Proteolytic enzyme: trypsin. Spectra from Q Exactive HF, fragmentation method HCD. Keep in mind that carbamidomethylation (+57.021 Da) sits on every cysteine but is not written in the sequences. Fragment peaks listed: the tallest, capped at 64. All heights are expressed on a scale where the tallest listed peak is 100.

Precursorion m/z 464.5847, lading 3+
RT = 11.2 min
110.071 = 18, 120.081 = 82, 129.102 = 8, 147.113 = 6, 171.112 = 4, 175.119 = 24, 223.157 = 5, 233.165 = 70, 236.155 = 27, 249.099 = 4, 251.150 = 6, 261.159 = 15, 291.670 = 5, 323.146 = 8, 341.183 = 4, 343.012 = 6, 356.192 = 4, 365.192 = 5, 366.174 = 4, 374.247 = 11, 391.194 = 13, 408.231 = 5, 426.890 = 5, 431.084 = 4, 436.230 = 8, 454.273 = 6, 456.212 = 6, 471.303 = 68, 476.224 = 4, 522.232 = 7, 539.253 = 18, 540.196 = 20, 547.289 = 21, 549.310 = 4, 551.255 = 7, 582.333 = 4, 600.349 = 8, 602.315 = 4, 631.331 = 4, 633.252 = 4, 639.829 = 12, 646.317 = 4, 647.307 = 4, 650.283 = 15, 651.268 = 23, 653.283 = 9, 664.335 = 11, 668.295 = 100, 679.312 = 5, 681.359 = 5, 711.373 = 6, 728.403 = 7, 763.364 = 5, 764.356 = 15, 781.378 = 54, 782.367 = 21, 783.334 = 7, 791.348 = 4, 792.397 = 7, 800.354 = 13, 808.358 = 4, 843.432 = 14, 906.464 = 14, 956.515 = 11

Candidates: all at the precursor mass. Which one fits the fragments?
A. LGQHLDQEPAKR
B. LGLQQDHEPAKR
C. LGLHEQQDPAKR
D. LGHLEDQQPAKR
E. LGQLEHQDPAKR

Choice A (LGQHLDQEPAKR). b and y ions matched: 15 for A, 8 for B, 6 for C, 6 for D and 7 for E.

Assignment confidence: 99%
Ions assigned:
175.12,y1
374.25,y3
471.30,y4
236.16,y4++
600.35,y5
728.40,y6
843.43,y7
956.52,y8
547.29,y9++
365.19,y9+++
639.83,y11++
426.89,y11+++
171.11,b2
436.23,b4
549.31,b5
664.34,b6
792.40,b7
454.27,y4-NH3
582.33,y5-H2O
291.67,y5-H2O++
711.37,y6-NH3
356.19,y6-NH3++
602.32,y10-H2O++
647.31,b6-NH3
408.23,a4
323.15,internal GQH
366.17,internal HLD
110.07,imm H